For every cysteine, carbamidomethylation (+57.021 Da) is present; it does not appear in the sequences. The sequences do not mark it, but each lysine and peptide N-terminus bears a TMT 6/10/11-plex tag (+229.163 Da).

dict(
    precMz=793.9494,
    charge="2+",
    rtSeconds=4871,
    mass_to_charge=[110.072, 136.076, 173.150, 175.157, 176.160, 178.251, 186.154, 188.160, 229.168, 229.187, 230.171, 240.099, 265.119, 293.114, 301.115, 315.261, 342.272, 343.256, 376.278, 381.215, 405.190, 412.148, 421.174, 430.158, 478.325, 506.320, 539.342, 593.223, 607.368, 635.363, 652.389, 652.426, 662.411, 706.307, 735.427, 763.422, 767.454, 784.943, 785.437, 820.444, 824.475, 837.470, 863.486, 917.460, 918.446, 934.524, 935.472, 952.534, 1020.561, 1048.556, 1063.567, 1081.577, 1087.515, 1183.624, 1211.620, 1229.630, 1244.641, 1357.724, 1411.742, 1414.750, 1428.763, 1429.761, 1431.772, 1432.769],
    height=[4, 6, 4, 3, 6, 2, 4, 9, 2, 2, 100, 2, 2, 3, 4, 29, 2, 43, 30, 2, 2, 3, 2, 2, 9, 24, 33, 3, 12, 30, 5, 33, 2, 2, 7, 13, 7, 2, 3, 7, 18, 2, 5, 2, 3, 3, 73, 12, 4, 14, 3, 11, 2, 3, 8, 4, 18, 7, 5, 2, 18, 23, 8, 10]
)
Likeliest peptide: LYEQGDIYK
Estimated probability: 99%
Mods: only the fixed ones
Molecular formula: C68[13C]8H117N13[15N]2O21
Calculated mass: 1585.8758 Da
Matched intensity: 80%
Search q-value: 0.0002
Protein: Methionine--tRNA ligase (metG, B8FY31)
Location: 109-117
Residues whose order the peaks leave open: none
Labelled peaks: 136.076 = Imm-Y, 230.171 = tag ion, 265.119 = YE-CO internal, 293.114 = YE internal, 301.115 = QGD internal, 315.261 = a(1), 343.256 = b(1), 376.278 = y(1), 421.174 = YEQ internal, 430.158 = EQGD internal, 478.325 = a(2), 506.320 = b(2), 539.342 = y(2), 607.368 = a(3), 635.363 = b(3), 652.426 = y(3), 735.427 = a(4), 763.422 = b(4), 767.454 = y(4), 784.943 = p-H2O 2+, 785.437 = p-NH3 2+, 820.444 = b(5), 824.475 = y(5), 917.460 = b(6)-H2O, 918.446 = b(6)-NH3, 934.524 = y(6)-H2O, 935.472 = b(6), 952.534 = y(6), 1020.561 = a(7), 1048.556 = b(7), 1063.567 = y(7)-H2O, 1081.577 = y(7), 1183.624 = a(8), 1211.620 = b(8), 1244.641 = y(8)

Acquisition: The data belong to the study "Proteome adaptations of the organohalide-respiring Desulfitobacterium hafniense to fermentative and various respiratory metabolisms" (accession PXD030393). Source organism: Desulfitobacterium hafniense DCB-2. Sample conditions: strain: DCB-2; material: cells; extract: OFF-Gel peptide fraction; fraction: 02. The enzyme used for digestion was trypsin. Spectra were recorded on Orbitrap Fusion Lumos using HCD fragmentation.